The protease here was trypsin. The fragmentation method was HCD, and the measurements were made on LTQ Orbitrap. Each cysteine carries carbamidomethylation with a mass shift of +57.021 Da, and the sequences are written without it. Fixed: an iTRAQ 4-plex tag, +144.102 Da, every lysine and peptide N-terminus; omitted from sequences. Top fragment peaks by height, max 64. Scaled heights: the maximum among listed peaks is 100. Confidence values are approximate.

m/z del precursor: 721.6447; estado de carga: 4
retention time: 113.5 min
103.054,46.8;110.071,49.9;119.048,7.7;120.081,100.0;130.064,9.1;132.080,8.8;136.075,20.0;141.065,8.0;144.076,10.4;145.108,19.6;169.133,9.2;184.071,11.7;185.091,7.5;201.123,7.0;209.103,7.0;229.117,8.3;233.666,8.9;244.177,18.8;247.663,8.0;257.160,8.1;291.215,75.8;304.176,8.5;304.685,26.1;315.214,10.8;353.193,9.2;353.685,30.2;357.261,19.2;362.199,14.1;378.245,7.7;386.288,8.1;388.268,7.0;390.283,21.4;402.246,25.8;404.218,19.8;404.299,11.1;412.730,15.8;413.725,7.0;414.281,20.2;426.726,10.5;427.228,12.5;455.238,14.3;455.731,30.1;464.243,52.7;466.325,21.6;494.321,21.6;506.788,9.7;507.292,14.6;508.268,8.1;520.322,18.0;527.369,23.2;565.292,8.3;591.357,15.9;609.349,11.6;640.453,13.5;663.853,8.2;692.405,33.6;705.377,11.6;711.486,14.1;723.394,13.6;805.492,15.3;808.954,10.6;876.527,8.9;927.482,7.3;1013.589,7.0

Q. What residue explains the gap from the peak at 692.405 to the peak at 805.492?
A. The two peaks differ by 113.087; this matches leucine or isoleucine (L/I), residue mass 113.084.

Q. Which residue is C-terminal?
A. Lysine [K].

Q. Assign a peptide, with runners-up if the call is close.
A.
1. VIHDNFGIVEGLMTTVHAITATQK [very strong]

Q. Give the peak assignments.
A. 291.215 = y1, 520.322 = y3, 591.357 = y4, 692.405 = y5, 805.492 = y6, 876.527 = y7, 1013.589 = y8, 507.292 = y8 2+, 244.177 = b1, 357.261 = b2, 494.321 = b3, 247.663 = b3 2+, 609.349 = b4, 723.394 = b5, 362.199 = b5 2+, 927.482 = b7, 464.243 = b7 2+, 402.246 = y2-NH3, 705.377 = b5-H2O, 353.193 = b5-H2O 2+, 353.685 = b5-NH3 2+, 426.726 = b6-H2O 2+, 455.238 = b7-H2O 2+, 455.731 = b7-NH3 2+, 466.325 = a3, 201.123 = internal TV, 209.103 = internal HA, 229.117 = internal VE, 110.071 = immonium H, 120.081 = immonium F, 145.108 = cleaved tag

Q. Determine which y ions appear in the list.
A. y1, y3, y4, y5, y6, y7 and y8.